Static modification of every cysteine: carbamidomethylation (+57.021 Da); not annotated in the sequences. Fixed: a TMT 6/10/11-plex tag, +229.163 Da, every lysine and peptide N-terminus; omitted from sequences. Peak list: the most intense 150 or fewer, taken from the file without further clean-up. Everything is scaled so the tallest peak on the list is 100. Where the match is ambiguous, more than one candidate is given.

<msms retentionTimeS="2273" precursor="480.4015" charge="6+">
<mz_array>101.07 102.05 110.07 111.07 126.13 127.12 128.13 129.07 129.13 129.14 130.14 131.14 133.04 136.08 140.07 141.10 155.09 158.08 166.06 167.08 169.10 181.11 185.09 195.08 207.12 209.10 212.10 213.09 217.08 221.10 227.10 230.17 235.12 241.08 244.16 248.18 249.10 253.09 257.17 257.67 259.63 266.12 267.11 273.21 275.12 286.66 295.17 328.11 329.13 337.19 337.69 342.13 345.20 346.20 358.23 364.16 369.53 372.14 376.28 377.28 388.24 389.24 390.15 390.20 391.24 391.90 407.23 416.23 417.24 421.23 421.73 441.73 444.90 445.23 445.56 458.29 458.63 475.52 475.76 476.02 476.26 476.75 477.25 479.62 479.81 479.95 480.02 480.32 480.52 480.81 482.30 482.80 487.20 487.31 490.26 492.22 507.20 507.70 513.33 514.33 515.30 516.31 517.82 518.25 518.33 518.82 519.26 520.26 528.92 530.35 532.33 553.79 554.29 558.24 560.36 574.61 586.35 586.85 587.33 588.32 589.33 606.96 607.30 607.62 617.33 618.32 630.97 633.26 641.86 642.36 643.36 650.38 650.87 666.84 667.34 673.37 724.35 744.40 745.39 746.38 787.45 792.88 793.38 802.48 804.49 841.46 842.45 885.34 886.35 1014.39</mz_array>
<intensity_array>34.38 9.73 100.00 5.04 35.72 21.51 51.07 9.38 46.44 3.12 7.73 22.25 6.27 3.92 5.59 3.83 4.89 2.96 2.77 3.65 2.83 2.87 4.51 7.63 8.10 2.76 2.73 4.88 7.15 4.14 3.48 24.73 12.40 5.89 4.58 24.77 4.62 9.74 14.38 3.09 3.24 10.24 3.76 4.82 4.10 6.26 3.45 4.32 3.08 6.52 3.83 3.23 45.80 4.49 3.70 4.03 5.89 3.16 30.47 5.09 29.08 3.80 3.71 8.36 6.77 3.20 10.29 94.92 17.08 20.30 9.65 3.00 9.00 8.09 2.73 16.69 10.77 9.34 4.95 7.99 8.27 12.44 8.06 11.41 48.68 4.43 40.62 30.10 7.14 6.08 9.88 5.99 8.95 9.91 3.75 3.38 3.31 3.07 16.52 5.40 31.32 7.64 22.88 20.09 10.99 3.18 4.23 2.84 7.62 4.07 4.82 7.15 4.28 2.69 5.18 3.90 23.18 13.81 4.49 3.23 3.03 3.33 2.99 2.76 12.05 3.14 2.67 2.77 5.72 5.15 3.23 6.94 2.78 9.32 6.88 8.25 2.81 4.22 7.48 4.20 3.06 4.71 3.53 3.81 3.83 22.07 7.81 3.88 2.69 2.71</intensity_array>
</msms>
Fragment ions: y1 +K (376.28) | y2 +H (513.33) | y2^2 (257.17) | y3 +C (673.37) | y3^2 (337.19) | y4 +A (744.40) | y5 +P (841.46) | y5^2 (421.23) | y7^2 +HQ (553.79) | y7^3 (369.53) | y9^2 +PE (666.84) | y9^3 (444.90) | y10^2 +D (724.35) | y11^2 +H (792.88) | y11^3 (528.92) | y12^3 +H (574.61) | y13^3 +P (606.96) | b1 +D (345.20) | b2 +A (416.23) | b3 +V (515.30) | y6-17^2 (476.75) | a2 (388.24) | a3 (487.31) | AP-28 internal (141.10) | AP internal (169.10) | DP-28 internal (185.09) | PH-28 internal (207.12) | DP internal (213.09) | TD internal (217.08) | PE internal (227.10) | PH internal (235.12) | EH-18 internal (249.10) | HD internal (253.09) | HQ internal (266.12) | EH internal (267.11) | HH internal (275.12) | PAC internal (329.13) | DPE internal (342.13) | PEH internal (364.16) | HHD internal (390.15) | PHHD internal (487.20) | PEHQ internal (492.22) | imm. Q (101.07) | imm. E (102.05) | imm. H (110.07) | imm. C(cam) (133.04) | cleaved tag (230.17) | reporter (126.13) | reporter (127.12) | reporter (128.13) | reporter (129.13) | reporter (129.14) | reporter (130.14) | reporter (131.14) | imm. H M+1 (111.07) | y2^2 M+1 (257.67) | y3^2 M+1 (337.69) | b1 M+1 (346.20) | y1 M+1 (377.28) | a2 M+1 (389.24) | b2 M+1 (417.24) | y5^2 M+1 (421.73) | y9^3 M+1 (445.23) | y9^3 M+2 (445.56) | y6-17^2 M+1 (477.25) | y2 M+1 (514.33) | b3 M+1 (516.31) | y13^3 M+1 (607.30) | y13^3 M+2 (607.62) | y9^2 M+1 (667.34) | y11^2 M+1 (793.38) | y5 M+1 (842.45)
Top hit: DAVQETDAPHHDPEHQPACHK (99%)
Mass error: -0.4 ppm
Backbone bonds with an ion: 14 of 20
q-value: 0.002
Precursor neutral mass: 2876.365 Da
Specificity: one end was not made by the enzyme
Residues whose order the peaks leave open: Q4-A8, P13-E14, H15-Q16

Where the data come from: The specimen is from Canis lupus. Sample details: material: serum. Enzyme: trypsin. Note that the instrument was Q Exactive.